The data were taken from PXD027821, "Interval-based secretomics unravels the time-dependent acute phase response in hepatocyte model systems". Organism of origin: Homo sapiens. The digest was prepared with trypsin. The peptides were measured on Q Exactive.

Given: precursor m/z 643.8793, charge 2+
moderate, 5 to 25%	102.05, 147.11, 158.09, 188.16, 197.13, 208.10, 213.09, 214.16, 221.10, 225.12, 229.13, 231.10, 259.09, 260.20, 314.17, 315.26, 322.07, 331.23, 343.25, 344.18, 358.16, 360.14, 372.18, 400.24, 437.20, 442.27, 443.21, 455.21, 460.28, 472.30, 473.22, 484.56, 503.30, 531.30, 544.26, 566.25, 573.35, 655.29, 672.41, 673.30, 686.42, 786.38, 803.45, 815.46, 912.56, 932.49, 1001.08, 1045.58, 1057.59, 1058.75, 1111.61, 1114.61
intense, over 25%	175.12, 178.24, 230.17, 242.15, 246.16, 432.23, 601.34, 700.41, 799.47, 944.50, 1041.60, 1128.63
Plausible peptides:
#1 (+229.16)-IEEVVLEAR (0.99)
PTMs: a TMT 6/10/11-plex tag on the N-terminus; Mass error: -0.3 ppm; Explained intensity: 50%; Bonds covered: 8 of 8; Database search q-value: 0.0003; Protein: Glycogen debranching enzyme (AGL, P35573); Residues: 772-780
Fragment assignments:
* 102.05 = imm(E)
* 158.09 = y1-NH3
* 175.12 = y1
* 229.13 = y2-NH3
* 230.17 = tag ion
* 231.10 = int(EE-CO)
* 246.16 = y2
* 259.09 = int(EE)
* 314.17 = int(LEA)
* 315.26 = a1
* 343.25 = b1
* 358.16 = int(EEV)
* 472.30 = b2
* 601.34 = b3
* 672.41 = a4
* 686.42 = y6
* 700.41 = b4
* 799.47 = b5
* 815.46 = y7
* 912.56 = b6
* 944.50 = y8
* 1041.60 = b7